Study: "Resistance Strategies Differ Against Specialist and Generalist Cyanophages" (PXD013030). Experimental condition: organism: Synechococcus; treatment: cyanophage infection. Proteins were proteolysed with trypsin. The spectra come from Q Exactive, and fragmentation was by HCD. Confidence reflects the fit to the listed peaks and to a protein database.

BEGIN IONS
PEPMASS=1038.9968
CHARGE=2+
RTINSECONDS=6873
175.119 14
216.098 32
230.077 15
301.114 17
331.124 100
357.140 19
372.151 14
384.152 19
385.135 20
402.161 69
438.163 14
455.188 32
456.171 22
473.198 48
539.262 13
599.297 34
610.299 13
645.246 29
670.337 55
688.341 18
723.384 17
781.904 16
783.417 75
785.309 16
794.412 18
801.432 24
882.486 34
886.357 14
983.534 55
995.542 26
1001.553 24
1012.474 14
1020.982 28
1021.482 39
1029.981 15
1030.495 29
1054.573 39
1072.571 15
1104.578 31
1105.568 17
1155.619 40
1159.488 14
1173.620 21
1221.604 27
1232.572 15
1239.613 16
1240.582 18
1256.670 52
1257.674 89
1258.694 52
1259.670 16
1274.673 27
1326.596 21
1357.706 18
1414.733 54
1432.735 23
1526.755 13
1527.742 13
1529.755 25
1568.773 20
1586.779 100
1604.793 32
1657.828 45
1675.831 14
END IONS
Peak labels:
688.341: y(6)
801.432: y(7)
1001.553: y(9)
1072.571: y(10)
1173.620: y(11)
1274.673: y(12)
1432.735: y(14)
1604.793: y(16)
1675.831: y(17)
216.098: b(2)
331.124: b(3)
402.161: b(4)
473.198: b(5)
645.246: b(7)
983.534: y(9)-18
1054.573: y(10)-18
1155.619: y(11)-18
1256.670: y(12)-18
1357.706: y(13)-18
1414.733: y(14)-18
1529.755: y(15)-18
1586.779: y(16)-18
1657.828: y(17)-18
384.152: b(4)-18
385.135: b(4)-17
455.188: b(5)-18
456.171: b(5)-17
785.309: b(9)-18
886.357: b(10)-18
1159.488: b(13)-18
1029.981: precursor-18(2+)
1030.495: precursor-17(2+)
230.077: internal-ND
301.114: internal-NDA
372.151: internal-NDAA
Interpretation: TNDAAGDGTTTATVLAH(ox)AM(ox)VK
How sure: 0.70
Observed mass: 2075.979 Da